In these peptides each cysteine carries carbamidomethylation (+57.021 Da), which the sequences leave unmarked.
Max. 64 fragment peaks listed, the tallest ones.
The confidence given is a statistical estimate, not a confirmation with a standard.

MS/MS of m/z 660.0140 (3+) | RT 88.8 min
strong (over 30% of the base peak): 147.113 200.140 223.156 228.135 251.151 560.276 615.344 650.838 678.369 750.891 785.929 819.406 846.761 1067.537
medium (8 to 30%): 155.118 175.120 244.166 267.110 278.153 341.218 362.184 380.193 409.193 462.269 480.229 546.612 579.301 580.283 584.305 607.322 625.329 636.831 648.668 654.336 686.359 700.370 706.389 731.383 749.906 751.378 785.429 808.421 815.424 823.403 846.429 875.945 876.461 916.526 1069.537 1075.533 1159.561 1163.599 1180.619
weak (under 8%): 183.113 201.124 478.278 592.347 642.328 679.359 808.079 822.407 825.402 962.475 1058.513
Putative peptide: NILHEVITNEHVVAMMK - very high
PTMs: none | Chemical formula: C86H144N24O25S2 | Calculated mass: 1977.0176 Da | Matched intensity: 67% | Cleavages seen: 14 of 16 | Species: Homo sapiens
Identified fragments: {"y1": 147.113, "y2": 278.153, "y3": 409.193, "y4": 480.229, "y5": 579.301, "y6": 678.369, "y7": 815.424, "y9": 1058.513, "y10": 1159.561, "y10²⁺": 580.283, "y11²⁺": 636.831, "y12²⁺": 686.359, "y13²⁺": 750.891, "y14²⁺": 819.406, "y14³⁺": 546.612, "y15²⁺": 875.945, "y15³⁺": 584.305, "b2": 228.135, "b3": 341.218, "b4": 478.278, "b5": 607.322, "b6": 706.389, "b10": 1163.599, "b11²⁺": 650.838, "b12²⁺": 700.370, "b13²⁺": 749.906, "b14²⁺": 785.429, "b11-NH3²⁺": 642.328, "a2": 200.140, "parent-NH3³⁺": 654.336, "int LH-CO": 223.156, "int LH": 251.151, "int HE": 267.110, "int LHE-H2O": 362.184, "int LHE": 380.193, "b14²⁺ isotope": 785.929}

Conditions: Source organism: Homo sapiens. Sample conditions: method: label-free. The protease used was trypsin. Note that fragmentation was by HCD.